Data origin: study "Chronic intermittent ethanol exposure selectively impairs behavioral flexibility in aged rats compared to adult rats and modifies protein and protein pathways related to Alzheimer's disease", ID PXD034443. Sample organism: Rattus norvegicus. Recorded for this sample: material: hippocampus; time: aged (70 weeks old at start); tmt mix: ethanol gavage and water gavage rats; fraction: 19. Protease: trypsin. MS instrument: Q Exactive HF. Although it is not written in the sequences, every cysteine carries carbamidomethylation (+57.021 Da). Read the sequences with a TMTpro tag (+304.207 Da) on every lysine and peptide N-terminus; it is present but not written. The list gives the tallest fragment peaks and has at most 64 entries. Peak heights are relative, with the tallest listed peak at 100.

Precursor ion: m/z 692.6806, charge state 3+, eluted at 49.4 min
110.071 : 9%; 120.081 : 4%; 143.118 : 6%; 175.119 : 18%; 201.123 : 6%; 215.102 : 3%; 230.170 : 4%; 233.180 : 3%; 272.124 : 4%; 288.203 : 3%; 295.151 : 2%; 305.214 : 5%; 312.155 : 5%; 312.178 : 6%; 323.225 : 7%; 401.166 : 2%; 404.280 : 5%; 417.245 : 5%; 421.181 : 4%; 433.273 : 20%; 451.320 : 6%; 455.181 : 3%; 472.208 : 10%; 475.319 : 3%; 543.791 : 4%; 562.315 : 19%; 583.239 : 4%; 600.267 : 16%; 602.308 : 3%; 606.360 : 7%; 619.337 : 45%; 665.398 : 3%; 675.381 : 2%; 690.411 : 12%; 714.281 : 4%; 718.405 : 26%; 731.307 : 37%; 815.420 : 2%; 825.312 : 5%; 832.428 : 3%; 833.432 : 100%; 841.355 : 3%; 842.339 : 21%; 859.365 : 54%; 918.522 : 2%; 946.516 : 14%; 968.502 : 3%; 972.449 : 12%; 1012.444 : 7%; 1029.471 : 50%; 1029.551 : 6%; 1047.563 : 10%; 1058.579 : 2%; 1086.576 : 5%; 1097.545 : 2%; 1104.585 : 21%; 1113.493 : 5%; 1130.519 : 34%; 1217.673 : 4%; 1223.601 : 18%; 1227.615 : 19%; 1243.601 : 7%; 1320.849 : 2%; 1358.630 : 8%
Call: QEGVDLTGIQMQCHR, probability 99%
PTMs: only the fixed ones
Calculated mass: 2075.0213 Da
Error: -0.6 ppm
Share of listed intensity explained: 82%
From protein: SLIT and NTRK-like family, member 3 (Slitrk3, D4A062)
Measured neutral mass: 2075.020 Da
Residues whose order the peaks leave open: none
Explained peaks: 110.071 (Imm-H), 175.119 (y1), 215.102 (int(VD)), 272.124 (int(GVD)), 295.151 (y2-NH3), 305.214 (whole tag), 312.178 (y2), 401.166 (int(EGVD)), 433.273 (b1), 455.181 (y3-NH3), 472.208 (y3), 562.315 (b2), 583.239 (y4-NH3), 600.267 (y4), 602.308 (b3-NH3), 619.337 (b3), 690.411 (a4), 714.281 (y5-NH3), 718.405 (b4), 731.307 (y5), 815.420 (b5-H2O), 833.432 (b5), 842.339 (y6-NH3), 859.365 (y6), 918.522 (a6), 946.516 (b6), 972.449 (y7), 1012.444 (y8-NH3), 1029.471 (y8), 1029.551 (b7-H2O), 1047.563 (b7), 1086.576 (b8-H2O), 1104.585 (b8), 1113.493 (y9-NH3), 1130.519 (y9), 1217.673 (b9), 1243.601 (y10), 1358.630 (y11)